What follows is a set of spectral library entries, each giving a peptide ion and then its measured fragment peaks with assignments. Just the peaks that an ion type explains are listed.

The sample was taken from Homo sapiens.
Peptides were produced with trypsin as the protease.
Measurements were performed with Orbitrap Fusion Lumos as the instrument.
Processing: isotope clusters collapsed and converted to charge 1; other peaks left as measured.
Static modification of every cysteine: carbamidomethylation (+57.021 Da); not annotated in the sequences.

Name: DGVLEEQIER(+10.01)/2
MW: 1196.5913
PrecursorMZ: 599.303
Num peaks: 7
185.128 98 y(1)
272.124 202 b(3)
463.745 53 y(7)++
555.313 120 y(4)
684.355 278 y(5)
813.398 567 y(6)
926.482 999 y(7)
Probability correct: 0.99